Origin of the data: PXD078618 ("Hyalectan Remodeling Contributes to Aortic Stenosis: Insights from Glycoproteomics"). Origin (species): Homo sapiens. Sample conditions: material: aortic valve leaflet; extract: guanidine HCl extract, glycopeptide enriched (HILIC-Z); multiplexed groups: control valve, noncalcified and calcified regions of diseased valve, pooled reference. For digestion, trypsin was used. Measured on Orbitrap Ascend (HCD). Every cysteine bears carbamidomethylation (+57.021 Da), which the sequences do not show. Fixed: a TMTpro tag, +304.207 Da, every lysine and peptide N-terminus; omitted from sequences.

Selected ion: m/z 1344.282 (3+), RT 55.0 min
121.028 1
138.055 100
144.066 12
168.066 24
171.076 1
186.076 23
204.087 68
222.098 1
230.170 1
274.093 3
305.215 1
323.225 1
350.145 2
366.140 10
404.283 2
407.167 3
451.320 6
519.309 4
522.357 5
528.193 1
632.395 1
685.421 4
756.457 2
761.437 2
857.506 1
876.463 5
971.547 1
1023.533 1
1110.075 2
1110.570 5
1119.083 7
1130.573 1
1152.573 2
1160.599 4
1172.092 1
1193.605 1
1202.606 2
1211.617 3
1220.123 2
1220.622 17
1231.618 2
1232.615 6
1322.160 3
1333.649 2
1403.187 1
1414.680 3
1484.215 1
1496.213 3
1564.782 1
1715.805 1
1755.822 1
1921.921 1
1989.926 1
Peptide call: VDLEDFENNTAYAK carrying about 1794 Da of N-glycan of unsettled composition, probability 0.90
Marked peaks: oxonium HexNAc fragment 138.055; oxonium HexNAc fragment 144.066; oxonium HexNAc-2H2O 168.066; oxonium HexNAc-H2O 186.076; oxonium HexNAc 204.087; cleaved tag 305.215; oxonium HexHexNAc 366.140; b1 404.283; y1 451.320; b2 519.309; y2 522.357; oxonium Hex2HexNAc 528.193; b3 632.395; y3 685.421; y4 756.457; b4 761.437; y5 857.506; b5 876.463; y6 971.547; b6 1023.533; Y0^2 1119.083; b7 1152.573; Y1^2 1220.622; Y2^2 1322.160; Y3^2 1403.187; Y4^2 1484.215; b12 1715.805